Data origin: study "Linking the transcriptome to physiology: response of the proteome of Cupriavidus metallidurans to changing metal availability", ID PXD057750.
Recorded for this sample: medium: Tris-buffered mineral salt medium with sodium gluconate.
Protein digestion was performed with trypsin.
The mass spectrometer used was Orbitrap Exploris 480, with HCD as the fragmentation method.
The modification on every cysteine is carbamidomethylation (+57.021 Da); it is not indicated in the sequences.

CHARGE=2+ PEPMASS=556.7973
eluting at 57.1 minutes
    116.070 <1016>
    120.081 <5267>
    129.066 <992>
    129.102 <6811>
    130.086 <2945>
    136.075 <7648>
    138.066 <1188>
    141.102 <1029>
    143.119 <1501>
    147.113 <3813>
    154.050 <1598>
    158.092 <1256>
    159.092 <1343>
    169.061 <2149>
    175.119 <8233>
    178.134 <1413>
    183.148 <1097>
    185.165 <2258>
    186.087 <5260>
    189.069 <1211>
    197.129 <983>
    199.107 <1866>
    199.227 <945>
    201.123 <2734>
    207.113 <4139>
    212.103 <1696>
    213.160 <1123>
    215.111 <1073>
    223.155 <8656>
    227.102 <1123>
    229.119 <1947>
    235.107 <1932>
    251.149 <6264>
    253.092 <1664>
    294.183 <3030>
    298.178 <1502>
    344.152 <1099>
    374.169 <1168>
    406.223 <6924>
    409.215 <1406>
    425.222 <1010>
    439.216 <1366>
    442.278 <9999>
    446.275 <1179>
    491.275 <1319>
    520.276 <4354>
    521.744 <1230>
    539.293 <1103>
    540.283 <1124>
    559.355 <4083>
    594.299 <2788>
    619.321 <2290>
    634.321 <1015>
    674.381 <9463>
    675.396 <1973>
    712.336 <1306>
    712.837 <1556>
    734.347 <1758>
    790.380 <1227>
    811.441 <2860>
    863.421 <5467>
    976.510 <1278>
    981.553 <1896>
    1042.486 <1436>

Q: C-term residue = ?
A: Arginine, R.

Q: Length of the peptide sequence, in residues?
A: Number of residues: 10.

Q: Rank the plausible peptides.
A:
1. MGLHDLATVR: 99%

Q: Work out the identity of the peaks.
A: 158.092 = y1-NH3+, 175.119 = y1+, 189.069 = b2+, 406.223 = y7++, 439.216 = b4+, 446.275 = y4+, 491.275 = y9++, 559.355 = y5+, 674.381 = y6+, 811.441 = y7+, 981.553 = y9+

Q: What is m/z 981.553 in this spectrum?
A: The peak at m/z 981.553 is y9+: the last 9 residues (GLHDLATVR), charge 1+.